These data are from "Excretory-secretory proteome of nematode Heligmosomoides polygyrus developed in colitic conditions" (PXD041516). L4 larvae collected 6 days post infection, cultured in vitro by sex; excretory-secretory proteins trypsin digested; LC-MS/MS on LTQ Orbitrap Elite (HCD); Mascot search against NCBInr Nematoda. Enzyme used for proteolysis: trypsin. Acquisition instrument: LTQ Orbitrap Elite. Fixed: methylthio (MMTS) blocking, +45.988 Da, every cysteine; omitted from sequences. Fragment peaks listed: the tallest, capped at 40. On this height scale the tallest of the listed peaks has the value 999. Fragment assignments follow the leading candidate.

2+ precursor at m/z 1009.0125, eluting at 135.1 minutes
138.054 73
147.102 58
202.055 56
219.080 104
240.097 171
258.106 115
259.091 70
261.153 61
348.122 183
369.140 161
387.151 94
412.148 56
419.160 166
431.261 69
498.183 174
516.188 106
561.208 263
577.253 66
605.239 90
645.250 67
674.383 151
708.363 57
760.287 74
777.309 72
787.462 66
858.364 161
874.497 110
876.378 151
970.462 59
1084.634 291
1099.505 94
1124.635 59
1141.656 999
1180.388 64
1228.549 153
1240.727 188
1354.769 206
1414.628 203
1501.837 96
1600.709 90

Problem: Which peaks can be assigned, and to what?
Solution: 674.383 -> y6, 787.462 -> y7 +I, 874.497 -> y8 +S, 1084.634 -> y10 +PL, 1141.656 -> y11 +G, 1240.727 -> y12 +V, 1354.769 -> y13 +N, 1501.837 -> y14 +F, 258.106 -> b2 +EQ, 387.151 -> b3 +E, 516.188 -> b4 +E, 777.309 -> b6 +FN, 876.378 -> b7 +V, 1124.635 -> y11-NH3, 240.097 -> b2-H2O, 369.140 -> b3-H2O, 498.183 -> b4-H2O, 645.250 -> b5-H2O, 760.287 -> b6-NH3, 858.364 -> b7-H2O, 259.091 -> int. EE

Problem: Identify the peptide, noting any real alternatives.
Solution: EQEEFNVGPLSILNNSVK
Confidence: secure, 99%
Another precursor seems to contribute: AM(ox)EAWWEEFDNYGLNK (2+), giving 219.080 -> b2, 348.122 -> b3, 419.160 -> b4, 431.261 -> y4, 605.239 -> b5, 708.363 -> y6, 970.462 -> y8, 1099.505 -> y9, 1228.549 -> y10, 1414.628 -> y11, 1600.709 -> y12